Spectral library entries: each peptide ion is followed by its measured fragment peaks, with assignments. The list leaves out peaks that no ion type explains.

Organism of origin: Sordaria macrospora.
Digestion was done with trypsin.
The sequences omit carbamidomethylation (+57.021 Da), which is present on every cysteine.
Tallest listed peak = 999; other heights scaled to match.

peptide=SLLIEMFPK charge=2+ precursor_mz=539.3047
mz[84.0811]=40 [imm(K-NH3)] mz[102.0553]=10 [imm(E)] mz[104.0534]=270 [imm(M)]
mz[120.0810]=165 [imm(F)] mz[130.0865]=20 [y1-NH3] mz[147.1126]=65 [y1]
mz[173.1283]=999 [a2] mz[199.1801]=170 [int(LL-CO)] mz[201.1231]=508 [b2]
mz[226.1552]=56 [y2-H2O] mz[227.1750]=89 [int(LL)] mz[243.1339]=62 [int(IE)]
mz[244.1656]=435 [y2] mz[251.1214]=32 [int(MF-CO)] mz[253.1277]=13 [y4-NH3^2]
mz[261.0906]=21 [int(EM)] mz[279.1157]=24 [int(MF)] mz[314.2064]=125 [b3]
mz[356.2167]=75 [int(LIE)] mz[374.1750]=43 [int(IEM)] mz[391.2334]=142 [y3]
mz[408.1584]=32 [int(EMF)] mz[487.2578]=47 [int(LIEM)] mz[521.2386]=26 [int(IEMF)]
mz[522.2733]=100 [y4] mz[633.3021]=42 [y5-H2O] mz[651.3167]=301 [y5]
mz[764.4016]=312 [y6] mz[877.4863]=298 [y7]
Estimated confidence: confident, 99%

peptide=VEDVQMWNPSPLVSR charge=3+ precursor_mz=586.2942
mz[157.0965]=97 [int(PS-CO)] mz[159.0912]=320 [imm(W)] mz[167.0802]=10 [int(PS-H2O)]
mz[175.1186]=92 [y1] mz[183.1489]=35 [int(PL-CO)] mz[184.1087]=12 [int(NP-CO)]
mz[185.0913]=66 [int(PS)] mz[187.1069]=39 [int(VS)] mz[201.1229]=167 [a2]
mz[211.1437]=58 [int(PL)] mz[212.1019]=21 [int(NP)] mz[215.1030]=15 [int(DV)]
mz[228.1327]=45 [int(VQ)] mz[229.1172]=140 [b2] mz[245.0767]=17 [int(ED)]
mz[245.1225]=11 [y2-NH3] mz[260.1045]=15 [int(QM)] mz[262.1534]=27 [y2]
mz[286.1815]=66 [y5^2] mz[290.1310]=22 [int(MW-CO)] mz[301.1286]=60 [int(WN)]
mz[310.2107]=16 [int(PLV)] mz[318.1263]=22 [int(MW)] mz[326.1318]=12 [b3-H2O]
mz[343.1589]=90 [int(DVQ)] mz[344.1462]=170 [b3] mz[344.1917]=22 [y3-NH3]
mz[361.2184]=82 [y3] mz[415.2157]=47 [a4] mz[432.1672]=29 [int(MWN)]
mz[443.2100]=48 [b4] mz[472.2021]=58 [int(EDVQ)] mz[474.3042]=58 [y4]
mz[553.2604]=14 [b5-H2O] mz[554.3311]=24 [y5-NH3] mz[571.3549]=999 [y5]
mz[658.3885]=113 [y6] mz[702.3167]=87 [b6] mz[737.4216]=76 [y7-H2O]
mz[755.4393]=852 [y7] mz[869.4827]=199 [y8] mz[888.3898]=18 [b7]
mz[985.3936]=16 [b8-NH3] mz[1002.4232]=34 [b8] mz[1038.5300]=20 [y9-NH3]
mz[1055.5475]=46 [y9]
Estimated confidence: confident, 99%